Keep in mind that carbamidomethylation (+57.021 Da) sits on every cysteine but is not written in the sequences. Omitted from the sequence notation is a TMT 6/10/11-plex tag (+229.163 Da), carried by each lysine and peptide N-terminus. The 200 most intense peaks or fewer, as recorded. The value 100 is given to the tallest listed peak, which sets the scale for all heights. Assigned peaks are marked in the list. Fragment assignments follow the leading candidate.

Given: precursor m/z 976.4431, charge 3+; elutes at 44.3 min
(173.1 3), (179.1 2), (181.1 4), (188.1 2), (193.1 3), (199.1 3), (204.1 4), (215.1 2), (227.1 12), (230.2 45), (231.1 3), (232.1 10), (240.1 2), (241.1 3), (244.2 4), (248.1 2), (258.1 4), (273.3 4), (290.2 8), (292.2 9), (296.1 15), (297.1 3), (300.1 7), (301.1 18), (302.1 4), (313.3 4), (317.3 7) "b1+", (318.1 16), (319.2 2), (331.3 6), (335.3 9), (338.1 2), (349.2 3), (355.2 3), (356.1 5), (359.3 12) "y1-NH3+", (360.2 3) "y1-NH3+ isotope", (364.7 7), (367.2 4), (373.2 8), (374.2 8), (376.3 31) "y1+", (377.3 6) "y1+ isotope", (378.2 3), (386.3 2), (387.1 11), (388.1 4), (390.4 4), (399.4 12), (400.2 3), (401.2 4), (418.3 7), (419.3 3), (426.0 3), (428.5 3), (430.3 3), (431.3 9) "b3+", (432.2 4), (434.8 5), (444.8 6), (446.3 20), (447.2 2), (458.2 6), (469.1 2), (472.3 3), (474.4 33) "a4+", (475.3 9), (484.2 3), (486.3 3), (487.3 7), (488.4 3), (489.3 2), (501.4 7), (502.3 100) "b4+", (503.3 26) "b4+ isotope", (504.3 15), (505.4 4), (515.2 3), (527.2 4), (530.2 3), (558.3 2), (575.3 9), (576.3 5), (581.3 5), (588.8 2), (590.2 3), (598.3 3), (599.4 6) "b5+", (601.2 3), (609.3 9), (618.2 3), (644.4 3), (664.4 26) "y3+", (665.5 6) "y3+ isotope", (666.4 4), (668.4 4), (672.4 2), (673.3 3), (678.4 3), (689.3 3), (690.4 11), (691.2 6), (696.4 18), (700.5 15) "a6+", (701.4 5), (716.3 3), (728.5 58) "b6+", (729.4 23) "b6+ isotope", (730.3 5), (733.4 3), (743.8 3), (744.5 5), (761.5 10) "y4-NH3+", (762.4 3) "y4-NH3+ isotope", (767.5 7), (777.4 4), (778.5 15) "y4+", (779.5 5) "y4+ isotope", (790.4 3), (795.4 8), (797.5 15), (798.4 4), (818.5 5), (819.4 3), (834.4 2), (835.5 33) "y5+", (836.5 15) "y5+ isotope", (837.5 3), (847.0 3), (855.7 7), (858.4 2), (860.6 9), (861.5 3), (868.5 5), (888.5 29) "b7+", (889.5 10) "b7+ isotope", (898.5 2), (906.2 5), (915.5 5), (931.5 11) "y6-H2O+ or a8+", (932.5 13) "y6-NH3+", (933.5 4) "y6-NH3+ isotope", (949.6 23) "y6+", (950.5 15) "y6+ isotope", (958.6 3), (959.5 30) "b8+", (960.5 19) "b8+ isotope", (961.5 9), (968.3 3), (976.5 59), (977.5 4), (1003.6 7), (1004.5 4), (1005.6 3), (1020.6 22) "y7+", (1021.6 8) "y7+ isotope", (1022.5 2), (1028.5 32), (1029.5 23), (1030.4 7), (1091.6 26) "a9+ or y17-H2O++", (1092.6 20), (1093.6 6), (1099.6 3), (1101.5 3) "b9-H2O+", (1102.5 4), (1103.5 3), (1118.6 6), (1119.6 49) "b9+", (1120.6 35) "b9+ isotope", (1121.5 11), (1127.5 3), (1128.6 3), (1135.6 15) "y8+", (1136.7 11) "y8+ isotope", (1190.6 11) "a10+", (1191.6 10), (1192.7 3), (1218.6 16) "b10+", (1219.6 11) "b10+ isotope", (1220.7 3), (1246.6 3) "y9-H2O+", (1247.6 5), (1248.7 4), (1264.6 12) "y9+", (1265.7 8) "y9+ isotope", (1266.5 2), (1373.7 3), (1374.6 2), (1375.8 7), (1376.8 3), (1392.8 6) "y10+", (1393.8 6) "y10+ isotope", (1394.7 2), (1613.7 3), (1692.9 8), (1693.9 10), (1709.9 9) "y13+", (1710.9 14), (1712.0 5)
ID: SGGAPECACVPGYQEDANGNCQK
Confidence in the match: high
Other possibilities: none close
Modifications: only the fixed ones | Formula: C113[13C]8H189N33[15N]2O43S3 | Mass error: +0.9 ppm | Intensity explained: 47% | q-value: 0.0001 | Source protein: Mucin-13 (MUC13, Q9H3R2) | Taxon: Homo sapiens | Measured neutral mass: 2926.307 Da

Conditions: The sample was sourced from Homo sapiens. Proteolysis: trypsin. Acquisition details: instrument Orbitrap Fusion, fragmentation HCD. Expect fragment mass errors of up to 0.5 m/z.